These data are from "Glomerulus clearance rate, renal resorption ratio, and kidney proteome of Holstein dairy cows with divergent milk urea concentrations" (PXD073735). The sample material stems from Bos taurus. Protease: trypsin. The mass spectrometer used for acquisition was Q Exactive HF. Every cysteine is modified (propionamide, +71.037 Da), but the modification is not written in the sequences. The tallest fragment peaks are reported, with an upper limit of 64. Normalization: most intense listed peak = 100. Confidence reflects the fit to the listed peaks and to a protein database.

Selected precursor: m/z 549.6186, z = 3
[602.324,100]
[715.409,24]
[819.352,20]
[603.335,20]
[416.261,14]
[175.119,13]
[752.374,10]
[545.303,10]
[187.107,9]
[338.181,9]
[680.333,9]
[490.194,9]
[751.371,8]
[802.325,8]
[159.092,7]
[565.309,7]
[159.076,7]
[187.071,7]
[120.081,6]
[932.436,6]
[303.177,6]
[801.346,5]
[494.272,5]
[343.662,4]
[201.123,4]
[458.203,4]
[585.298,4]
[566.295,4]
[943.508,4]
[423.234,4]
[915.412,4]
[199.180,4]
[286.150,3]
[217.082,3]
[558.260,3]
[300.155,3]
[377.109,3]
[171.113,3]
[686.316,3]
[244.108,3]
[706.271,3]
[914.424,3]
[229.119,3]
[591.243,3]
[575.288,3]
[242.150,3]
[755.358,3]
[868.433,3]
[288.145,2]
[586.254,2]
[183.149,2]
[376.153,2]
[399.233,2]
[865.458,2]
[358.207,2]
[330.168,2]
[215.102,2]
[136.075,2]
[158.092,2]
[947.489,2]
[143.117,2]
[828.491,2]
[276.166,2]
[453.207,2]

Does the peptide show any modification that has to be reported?
Yes, this peptide carries oxidation on M3.

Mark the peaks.
175.119 (y1); 303.177 (y2); 416.261 (y3); 545.303 (y4); 602.324 (y5); 715.409 (y6); 358.207 (y6²⁺); 828.491 (y7); 229.119 (b2); 376.153 (b3); 490.194 (b4); 819.352 (b7); 932.436 (b8); 158.092 (y1-NH3); 286.150 (y2-NH3); 399.233 (y3-NH3); 585.298 (y5-NH3); 586.254 (b5-NH3); 686.316 (b6-H2O); 755.358 (b7-CH4SO); 801.346 (b7-H2O); 802.325 (b7-NH3); 868.433 (b8-CH4SO); 914.424 (b8-H2O); 915.412 (b8-NH3); 201.123 (a2); 143.117 (int(LG-CO)); 159.076 (int(GE-CO)); 171.113 (int(LG)); 187.071 (int(GE)); 217.082 (int(TD)); 242.150 (int(LQ)); 300.155 (int(LGE)); 330.168 (int(LTD)); 377.109 (int(DM(+15.99)N))

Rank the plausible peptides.
IDM(+15.99)NLTDLLGELQR [near certain, 99%]

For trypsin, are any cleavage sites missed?
Zero missed sites.

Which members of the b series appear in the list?
b2, b3, b4, b7 and b8.